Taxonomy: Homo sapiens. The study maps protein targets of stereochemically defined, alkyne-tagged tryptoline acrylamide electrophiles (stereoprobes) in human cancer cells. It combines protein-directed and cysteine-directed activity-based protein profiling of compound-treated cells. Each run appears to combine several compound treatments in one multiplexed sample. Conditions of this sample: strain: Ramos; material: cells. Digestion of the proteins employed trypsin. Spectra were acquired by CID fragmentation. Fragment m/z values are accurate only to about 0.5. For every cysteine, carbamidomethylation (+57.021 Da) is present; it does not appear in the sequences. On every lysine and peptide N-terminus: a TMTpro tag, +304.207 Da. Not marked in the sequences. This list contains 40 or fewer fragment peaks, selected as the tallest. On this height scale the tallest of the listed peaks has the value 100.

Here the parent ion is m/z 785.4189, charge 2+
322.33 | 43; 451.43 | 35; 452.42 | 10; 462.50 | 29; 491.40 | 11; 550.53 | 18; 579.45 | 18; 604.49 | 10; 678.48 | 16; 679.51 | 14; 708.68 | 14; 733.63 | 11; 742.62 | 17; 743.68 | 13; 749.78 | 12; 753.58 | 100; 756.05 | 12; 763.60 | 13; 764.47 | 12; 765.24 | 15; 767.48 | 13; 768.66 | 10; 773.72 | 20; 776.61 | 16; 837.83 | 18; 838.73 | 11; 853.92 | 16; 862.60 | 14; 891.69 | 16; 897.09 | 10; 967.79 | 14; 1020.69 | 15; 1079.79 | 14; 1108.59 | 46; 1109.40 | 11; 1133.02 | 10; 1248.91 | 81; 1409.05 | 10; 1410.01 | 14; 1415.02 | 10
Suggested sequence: WLEEASIDFR
ID confidence: 95%
PTMs: only the fixed ones | Calculated mass: 1568.8159 Da | Mass error: +4.6 ppm | Matched intensity: 35% | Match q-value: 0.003 | Observed mass: 1568.823 Da | Order not fixed by the main ion series: A5-S6, I7-D8, F9-R10
Annotation: 322.33 y2+, 491.40 b1+, 550.53 y4+, 604.49 b2+, 708.68 y6+, 733.63 b3+, 776.61 prec-H2O++, 837.83 y7+, 838.73 y7+ 13C, 862.60 b4+, 1020.69 b6+, 1079.79 y9+, 1248.91 b8+